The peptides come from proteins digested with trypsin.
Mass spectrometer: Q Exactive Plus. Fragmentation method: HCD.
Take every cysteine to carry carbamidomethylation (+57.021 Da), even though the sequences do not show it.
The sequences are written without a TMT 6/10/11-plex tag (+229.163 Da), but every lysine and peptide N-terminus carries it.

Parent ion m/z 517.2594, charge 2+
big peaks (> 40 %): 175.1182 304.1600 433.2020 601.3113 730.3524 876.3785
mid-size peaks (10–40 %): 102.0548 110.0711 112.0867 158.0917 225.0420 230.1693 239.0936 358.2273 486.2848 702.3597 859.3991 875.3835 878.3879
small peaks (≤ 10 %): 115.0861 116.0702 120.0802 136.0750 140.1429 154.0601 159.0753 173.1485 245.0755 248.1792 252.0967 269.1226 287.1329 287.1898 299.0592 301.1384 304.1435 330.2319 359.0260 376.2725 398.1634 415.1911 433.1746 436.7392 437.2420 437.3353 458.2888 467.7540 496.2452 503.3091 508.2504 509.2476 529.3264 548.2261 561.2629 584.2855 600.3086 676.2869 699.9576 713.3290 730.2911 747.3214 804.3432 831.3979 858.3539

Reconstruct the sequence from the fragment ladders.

Precursor m/z 517.2594 at 2+ works out to 1032.504 Da neutral mass.

The y-ion series, read from the C-terminus, with a start of 19.018 (water plus a proton):
y1 175.1182: +156.1004 = R
y2 304.1600: +129.0418 = E
y3 433.2020: +129.0420 = E
y4 548.2261: +115.0241 = D
y5 676.2869: +128.0608 = Q
y6 747.3214: +71.0345 = A
From the last y ion to the intact peptide (MH+): 286.19 = G with the terminal +229.16

b series, read from the N-terminus, beginning at a proton (1.007):
b1 287.1898: +286.1825 = G with the terminal +229.16
b2 358.2273: +71.0375 = A
b3 486.2848: +128.0575 = Q
b4 601.3113: +115.0265 = D
b5 730.3524: +129.0411 = E
b6 859.3991: +129.0467 = E
Step from the final b ion to the whole peptide (MH+ - H2O): 156.10 = R

The peptide matched here is GAQDEER; its mass is calculated as 1032.504 Da.

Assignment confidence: 0.99
What each peak is:
- b(4), 601.3113
- y(1), 175.1182
- y(2), 304.1600
- b(5), 730.3524
- y(3), 433.2020
- intact tag, 230.1693
- b(6), 859.3991
- immonium E, 102.0548
- y(1)-NH3, 158.0917
- b(3), 486.2848
- a(5), 702.3597
- b(2), 358.2273
- immonium R-NH3, 112.0867
- b(1), 287.1898
- a(6), 831.3979
- y(2)-NH3, 287.1329
- y(3)-H2O, 415.1911
- a(3), 458.2888
- a(2), 330.2319
- p-H2O^2, 508.2504
- b(4)-NH3, 584.2855
- y(4), 548.2261
- y(6)-NH3, 730.2911
- int DE, 245.0755
- y(6), 747.3214
- y(5), 676.2869
- b(5)-NH3, 713.3290